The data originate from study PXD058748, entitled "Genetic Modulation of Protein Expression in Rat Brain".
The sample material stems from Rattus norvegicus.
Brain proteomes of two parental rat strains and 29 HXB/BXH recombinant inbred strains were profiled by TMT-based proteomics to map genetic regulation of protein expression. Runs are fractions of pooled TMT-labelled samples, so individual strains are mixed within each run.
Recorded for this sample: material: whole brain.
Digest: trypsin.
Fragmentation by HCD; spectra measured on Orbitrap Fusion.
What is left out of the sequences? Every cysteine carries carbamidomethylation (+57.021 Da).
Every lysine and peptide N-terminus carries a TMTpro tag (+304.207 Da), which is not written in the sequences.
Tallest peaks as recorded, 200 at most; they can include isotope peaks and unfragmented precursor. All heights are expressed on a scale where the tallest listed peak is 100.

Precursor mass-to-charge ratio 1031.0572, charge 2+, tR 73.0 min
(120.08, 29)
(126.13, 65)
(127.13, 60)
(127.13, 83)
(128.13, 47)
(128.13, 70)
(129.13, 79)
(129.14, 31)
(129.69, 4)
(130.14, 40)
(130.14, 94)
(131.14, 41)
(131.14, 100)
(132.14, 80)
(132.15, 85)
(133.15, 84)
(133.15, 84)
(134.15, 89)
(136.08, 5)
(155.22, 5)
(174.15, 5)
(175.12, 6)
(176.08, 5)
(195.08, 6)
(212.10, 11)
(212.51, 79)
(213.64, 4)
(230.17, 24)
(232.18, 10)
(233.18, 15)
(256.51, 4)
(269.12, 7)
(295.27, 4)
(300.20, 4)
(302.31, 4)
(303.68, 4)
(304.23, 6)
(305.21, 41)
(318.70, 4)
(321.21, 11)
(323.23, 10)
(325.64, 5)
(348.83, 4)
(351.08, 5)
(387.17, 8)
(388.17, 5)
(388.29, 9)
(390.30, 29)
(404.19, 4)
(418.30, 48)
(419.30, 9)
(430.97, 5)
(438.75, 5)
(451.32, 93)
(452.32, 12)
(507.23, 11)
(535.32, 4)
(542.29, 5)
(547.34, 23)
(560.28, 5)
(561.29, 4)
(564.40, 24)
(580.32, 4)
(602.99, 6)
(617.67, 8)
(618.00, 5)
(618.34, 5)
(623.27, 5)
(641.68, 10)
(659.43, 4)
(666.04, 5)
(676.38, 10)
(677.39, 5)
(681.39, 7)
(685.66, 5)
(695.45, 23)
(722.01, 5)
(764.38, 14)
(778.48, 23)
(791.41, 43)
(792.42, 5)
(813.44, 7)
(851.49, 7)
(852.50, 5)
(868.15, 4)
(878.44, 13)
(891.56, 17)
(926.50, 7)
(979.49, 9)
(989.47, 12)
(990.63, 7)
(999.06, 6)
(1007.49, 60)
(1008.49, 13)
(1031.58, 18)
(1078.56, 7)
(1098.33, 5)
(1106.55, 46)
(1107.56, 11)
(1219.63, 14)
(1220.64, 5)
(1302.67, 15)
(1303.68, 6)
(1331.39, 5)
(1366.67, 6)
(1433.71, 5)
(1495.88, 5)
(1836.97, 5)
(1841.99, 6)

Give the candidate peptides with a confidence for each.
{"IEEDSEVLM(+15.99)MIK": "99%"}

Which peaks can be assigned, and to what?
451.32: y1, 564.40: y2, 695.45: y3, 418.30: b1, 547.34: b2, 676.38: b3, 791.41: b4, 878.44: b5, 1007.49: b6, 1106.55: b7, 1219.63: b8, 1366.67: b9, 778.48: y4-CH4SO, 891.56: y5-CH4SO, 990.63: y6-CH4SO, 989.47: b6-H2O, 1302.67: b9-CH4SO, 1433.71: b10-CH4SO, 390.30: a1, 979.49: a6, 1078.56: a7, 999.06: precursor-CH4SO²⁺, 305.21: whole tag, 126.13: reporter ion, 127.13: reporter ion, 127.13: reporter ion, 128.13: reporter ion, 128.13: reporter ion, 129.13: reporter ion, 129.14: reporter ion, 130.14: reporter ion, 130.14: reporter ion, 131.14: reporter ion, 131.14: reporter ion, 132.14: reporter ion, 132.15: reporter ion, 133.15: reporter ion, 133.15: reporter ion, 134.15: reporter ion, 419.30: b1+i, 452.32: y1+i, 677.39: b3+i, 792.42: b4+i, 1008.49: b6+i, 1107.56: b7+i, 1220.64: b8+i, 1303.68: b9-CH4SO+i

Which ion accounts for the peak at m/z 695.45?
What appears at m/z 695.45 is y3, namely the last 3 residues (MIK), charge 1+.

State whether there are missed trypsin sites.
Missed cleavages: none.